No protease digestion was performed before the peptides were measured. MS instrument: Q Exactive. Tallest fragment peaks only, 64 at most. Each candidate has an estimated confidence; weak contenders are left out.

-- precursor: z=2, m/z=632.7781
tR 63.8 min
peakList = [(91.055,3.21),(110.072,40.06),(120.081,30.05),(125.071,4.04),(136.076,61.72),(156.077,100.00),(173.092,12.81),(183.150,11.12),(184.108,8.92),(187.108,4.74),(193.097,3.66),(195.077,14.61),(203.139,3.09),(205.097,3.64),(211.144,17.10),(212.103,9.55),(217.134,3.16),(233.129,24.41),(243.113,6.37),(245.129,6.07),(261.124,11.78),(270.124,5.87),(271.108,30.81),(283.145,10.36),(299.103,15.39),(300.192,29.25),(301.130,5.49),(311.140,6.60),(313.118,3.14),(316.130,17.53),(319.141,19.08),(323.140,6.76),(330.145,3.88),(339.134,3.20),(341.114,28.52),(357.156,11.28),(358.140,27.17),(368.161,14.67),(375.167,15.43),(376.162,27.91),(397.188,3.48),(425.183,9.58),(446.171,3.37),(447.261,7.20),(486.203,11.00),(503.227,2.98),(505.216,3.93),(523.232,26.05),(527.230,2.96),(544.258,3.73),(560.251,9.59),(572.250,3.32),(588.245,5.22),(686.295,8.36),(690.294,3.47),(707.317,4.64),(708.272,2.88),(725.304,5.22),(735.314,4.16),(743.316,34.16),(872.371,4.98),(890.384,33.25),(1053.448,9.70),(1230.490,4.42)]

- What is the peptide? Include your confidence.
  1. NPYFGYFGYH [99%]

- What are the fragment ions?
  156.08 y1; 319.14 y2; 376.16 y3; 523.23 y4; 686.30 y5; 743.32 y6; 890.38 y7; 1053.45 y8; 527.23 y8++; 212.10 b2; 375.17 b3; 301.13 y2-H2O; 195.08 b2-NH3; 357.16 b3-H2O; 358.14 b3-NH3; 872.37 b7-NH3; 184.11 a2; 205.10 internal-FG; 233.13 internal-PY-CO; 261.12 internal-PY; 283.15 internal-YF-CO; 311.14 internal-YF; 368.16 internal-YFG; 425.18 internal-GYFG; 110.07 imm. H; 120.08 imm. F; 136.08 imm. Y

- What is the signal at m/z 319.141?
  At m/z 319.141 the ion is y2, which denotes the last 2 residues (YH), charge 1+.